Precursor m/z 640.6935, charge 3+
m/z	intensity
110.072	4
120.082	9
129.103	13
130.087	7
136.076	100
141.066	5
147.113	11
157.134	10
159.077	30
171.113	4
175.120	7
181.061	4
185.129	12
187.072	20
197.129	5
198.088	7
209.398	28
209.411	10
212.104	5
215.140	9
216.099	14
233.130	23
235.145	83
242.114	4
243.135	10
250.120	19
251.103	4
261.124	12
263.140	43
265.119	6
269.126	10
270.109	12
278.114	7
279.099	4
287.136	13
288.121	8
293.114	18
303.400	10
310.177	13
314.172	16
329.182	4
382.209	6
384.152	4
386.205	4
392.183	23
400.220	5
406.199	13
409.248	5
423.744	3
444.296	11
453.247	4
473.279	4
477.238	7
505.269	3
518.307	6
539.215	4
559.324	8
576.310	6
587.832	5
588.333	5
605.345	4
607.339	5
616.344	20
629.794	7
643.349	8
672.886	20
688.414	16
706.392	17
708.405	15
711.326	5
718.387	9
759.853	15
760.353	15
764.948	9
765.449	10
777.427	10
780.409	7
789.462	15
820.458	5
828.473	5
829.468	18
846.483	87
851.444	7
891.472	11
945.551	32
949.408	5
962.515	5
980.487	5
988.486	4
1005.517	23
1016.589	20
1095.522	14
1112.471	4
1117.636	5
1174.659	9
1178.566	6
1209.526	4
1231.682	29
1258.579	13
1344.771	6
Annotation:
ion	m/z
y1-H2O	129.103
y1-NH3	130.087
imm(Y)	136.076
internal GT-H2O	141.066
y1	147.113
internal LA-CO	157.134
internal GT	159.077
internal LG	171.113
internal LA	185.129
internal NT-H2O	198.088
internal EL-CO	215.140
internal NT	216.099
a2	235.145
internal EL	243.135
b2	263.140
internal YE-CO	265.119
internal GGTA	287.136
internal YE	293.114
internal ELA	314.172
internal LNT	329.182
internal TGLN	386.205
b3	392.183
internal YEL	406.199
y8^2+	423.744
y9^2+	473.279
internal YELA	477.238
b4	505.269
y4	518.307
y11^2+	559.324
b5	576.310
y12^2+	587.832
y12^2+ iso1	588.333
y13-H2O^2+	607.339
y13^2+	616.344
y14^2+	672.886
y6	688.414
y15^2+	708.405
y16^2+	764.948
y16^2+ iso1	765.449
y7	789.462
y17-H2O^2+	820.458
y8-H2O	828.473
y17^2+	829.468
y8	846.483
y9	945.551
y10	1016.589
y11	1117.636
y12	1174.659
y13	1231.682
y14	1344.771
Proposed peptide: VYELALGGTAVGTGLNTRK
Posterior probability: 99%
Molecular formula: C84H142N24O27
Error: +5.7 ppm
Matched intensity: 65%
Precursor neutral mass: 1919.059 Da
Residues the ladder does not order: V1-Y2, G14-L15, N16-R18
Further peaks fit a co-eluting peptide: DATNPYYDEAHSFVYK (3+), giving b2 187.072, b3 288.121, y2 310.177, y3 409.248, y5 643.349, y6 780.409, y7 851.444, y8 980.487, y9 1095.522, y10 1258.579

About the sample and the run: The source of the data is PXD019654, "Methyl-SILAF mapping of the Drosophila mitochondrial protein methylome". The sample was taken from Drosophila melanogaster. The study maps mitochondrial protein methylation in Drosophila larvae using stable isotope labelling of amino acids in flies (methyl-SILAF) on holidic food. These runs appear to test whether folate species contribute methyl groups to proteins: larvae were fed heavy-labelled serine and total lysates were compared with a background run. Cleavage enzyme: trypsin. For these spectra the fragmentation method was HCD.